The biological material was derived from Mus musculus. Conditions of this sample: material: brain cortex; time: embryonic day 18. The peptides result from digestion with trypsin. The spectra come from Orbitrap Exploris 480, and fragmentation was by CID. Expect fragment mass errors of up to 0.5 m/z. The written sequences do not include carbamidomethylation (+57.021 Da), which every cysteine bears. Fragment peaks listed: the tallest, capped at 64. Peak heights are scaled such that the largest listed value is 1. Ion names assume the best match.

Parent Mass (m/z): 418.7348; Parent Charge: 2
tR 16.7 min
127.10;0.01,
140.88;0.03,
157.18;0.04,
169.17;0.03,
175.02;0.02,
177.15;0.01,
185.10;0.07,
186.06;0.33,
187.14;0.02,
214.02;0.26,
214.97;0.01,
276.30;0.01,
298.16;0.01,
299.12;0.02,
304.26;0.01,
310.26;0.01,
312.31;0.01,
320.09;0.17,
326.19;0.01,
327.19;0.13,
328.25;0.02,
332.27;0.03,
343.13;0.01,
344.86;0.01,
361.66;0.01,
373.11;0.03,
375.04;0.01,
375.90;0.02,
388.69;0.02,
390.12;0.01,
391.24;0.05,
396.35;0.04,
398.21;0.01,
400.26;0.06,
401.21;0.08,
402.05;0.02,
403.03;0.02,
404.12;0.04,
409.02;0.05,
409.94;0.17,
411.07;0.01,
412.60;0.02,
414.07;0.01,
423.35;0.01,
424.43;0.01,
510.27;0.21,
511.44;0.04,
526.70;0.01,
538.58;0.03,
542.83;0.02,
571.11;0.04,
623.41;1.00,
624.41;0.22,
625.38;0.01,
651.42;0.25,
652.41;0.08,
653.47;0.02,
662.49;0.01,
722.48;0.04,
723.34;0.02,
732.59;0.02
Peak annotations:
y4 510.27
y5 +L 623.41
y6 +V 722.48
b2 +NV 214.02
b3 +L 327.19
y1-H2O 157.18
b4-H2O 396.35
a2 186.06
precursor-H2O²⁺ 409.94
y4 M+1 511.44
y5 M+1 624.41
y6 M+1 723.34
Rank 1: NVLSFTR
Match probability: 0.98
PTMs: none; Elemental formula: C37H61N11O11; Calculated mass: 835.4552 Da; Precursor error: -0.2 ppm; Matched intensity: 62%; Taxon: Mus musculus; Residues the ladder does not order: S4-R7